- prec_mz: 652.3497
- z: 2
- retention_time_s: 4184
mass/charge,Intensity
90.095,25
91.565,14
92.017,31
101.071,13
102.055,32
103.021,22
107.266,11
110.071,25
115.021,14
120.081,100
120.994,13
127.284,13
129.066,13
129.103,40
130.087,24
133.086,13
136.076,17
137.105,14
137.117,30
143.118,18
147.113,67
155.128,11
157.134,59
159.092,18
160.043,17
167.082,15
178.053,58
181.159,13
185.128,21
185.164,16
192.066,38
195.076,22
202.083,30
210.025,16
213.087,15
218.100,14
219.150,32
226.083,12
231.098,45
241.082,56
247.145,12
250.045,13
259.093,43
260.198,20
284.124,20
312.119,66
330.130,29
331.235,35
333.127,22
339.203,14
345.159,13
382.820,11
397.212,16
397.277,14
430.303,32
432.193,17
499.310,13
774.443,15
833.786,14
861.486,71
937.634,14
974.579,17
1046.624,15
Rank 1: EEAISNMVVALK
Confidence: 0.99
Modified residues: none
Elemental formula: C56H98N14O19S
Calculated monoisotopic mass: 1302.6853 Da
Intensity explained: 39%
Residues the ladder does not order: S5-V8
Fragment ions: {"102.06": "a1", "129.10": "y1-18", "130.09": "y1-17", "147.11": "y1", "231.10": "a2", "241.08": "b2-18", "259.09": "b2", "260.20": "y2", "312.12": "b3-18", "330.13": "b3", "331.24": "y3", "333.13": "internal SNM", "345.16": "internal NMV", "430.30": "y4", "432.19": "internal SNMV", "861.49": "y8", "974.58": "y9"}

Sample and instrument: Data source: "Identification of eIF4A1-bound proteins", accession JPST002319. In terms of species, the sample is from Homo sapiens. SILAC labelling (light naive, heavy SBP-eIF4A1); streptavidin pulldown from lysates; pulldowns pooled; LC-MS/MS on Q Exactive. Digest: trypsin. Run on Q Exactive.